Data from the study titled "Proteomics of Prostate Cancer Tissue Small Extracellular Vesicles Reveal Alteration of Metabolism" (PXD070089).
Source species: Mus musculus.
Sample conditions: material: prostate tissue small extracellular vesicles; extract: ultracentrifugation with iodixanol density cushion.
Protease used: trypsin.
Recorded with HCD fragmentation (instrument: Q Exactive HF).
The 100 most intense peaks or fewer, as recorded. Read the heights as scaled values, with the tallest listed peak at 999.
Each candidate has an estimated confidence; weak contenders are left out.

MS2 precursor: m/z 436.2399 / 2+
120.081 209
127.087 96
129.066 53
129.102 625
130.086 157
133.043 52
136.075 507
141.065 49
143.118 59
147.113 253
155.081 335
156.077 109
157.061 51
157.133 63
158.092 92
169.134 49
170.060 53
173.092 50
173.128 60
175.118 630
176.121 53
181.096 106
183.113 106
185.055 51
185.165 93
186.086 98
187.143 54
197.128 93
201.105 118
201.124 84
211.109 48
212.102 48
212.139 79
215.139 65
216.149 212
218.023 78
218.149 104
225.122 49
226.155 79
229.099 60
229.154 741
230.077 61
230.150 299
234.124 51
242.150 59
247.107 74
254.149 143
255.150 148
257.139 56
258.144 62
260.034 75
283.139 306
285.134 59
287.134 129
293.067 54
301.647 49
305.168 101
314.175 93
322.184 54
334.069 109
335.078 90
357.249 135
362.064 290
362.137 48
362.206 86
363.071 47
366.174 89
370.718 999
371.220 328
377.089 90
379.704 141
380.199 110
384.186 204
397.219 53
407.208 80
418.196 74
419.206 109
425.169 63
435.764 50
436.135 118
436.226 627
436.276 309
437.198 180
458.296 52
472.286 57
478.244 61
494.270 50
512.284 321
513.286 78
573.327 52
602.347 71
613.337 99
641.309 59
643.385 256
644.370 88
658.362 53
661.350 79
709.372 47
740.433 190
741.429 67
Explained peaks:
ion	m/z
y2 +PL	229.154
y3 +K	357.249
y4 +T	458.296
y6 +GQ	643.385
y7 +P	740.433
y7^2+	370.718
b2 +MP	229.099
y7-17^2+	362.206
a2	201.105
internal-PGQ	283.139
internal-GQT	287.134
internal-PGQT	384.186
internal-PGQTK	512.284
y7^2+ 13C	371.220
internal-PGQTK 13C	513.286
Sequences that fit:
1. MPGQTKPL: 99%
Molecular formula: C38H66N10O11S
Theoretical neutral mass: 870.4633 Da
Precursor error: +2.2 ppm
Explained intensity: 29%
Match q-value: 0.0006
Species: Mus musculus